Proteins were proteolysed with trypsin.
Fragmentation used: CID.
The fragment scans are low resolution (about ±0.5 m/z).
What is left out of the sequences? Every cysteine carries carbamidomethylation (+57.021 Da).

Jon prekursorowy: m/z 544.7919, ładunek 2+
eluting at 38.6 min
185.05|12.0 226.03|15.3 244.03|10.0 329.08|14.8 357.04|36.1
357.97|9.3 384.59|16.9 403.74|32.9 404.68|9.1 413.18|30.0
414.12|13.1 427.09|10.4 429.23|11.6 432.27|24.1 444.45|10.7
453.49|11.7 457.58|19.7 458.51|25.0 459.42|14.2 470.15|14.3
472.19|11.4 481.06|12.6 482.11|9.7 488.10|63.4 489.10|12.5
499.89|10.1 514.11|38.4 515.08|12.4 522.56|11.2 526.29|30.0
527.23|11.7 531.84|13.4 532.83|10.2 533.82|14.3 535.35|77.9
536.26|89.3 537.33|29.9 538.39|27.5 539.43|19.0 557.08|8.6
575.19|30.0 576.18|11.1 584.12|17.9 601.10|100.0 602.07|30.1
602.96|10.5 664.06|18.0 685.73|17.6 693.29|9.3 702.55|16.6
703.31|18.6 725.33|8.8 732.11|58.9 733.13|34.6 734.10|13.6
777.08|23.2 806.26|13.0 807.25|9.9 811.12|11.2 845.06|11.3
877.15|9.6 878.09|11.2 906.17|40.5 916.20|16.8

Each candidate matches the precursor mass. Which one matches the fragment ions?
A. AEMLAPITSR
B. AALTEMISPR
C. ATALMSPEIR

Answer C: ATALMSPEIR. Matched b and y ions stand at 1 for A, 4 for B and 10 for C.

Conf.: high
Annotated peaks: {"b3-H2O": 226.03, "b3": 244.03, "a4": 329.08, "b4": 357.04, "b4 iso1": 357.97, "b5-H2O": 470.15, "b5": 488.10, "b5 iso1": 489.10, "y4": 514.11, "y4 iso1": 515.08, "precursor-H2O++": 535.35, "b6-H2O": 557.08, "b6": 575.19, "b6 iso1": 576.18, "y5-NH3": 584.12, "y5": 601.10, "y5 iso1": 602.07, "y6": 732.11, "y6 iso1": 733.13, "y8": 916.20}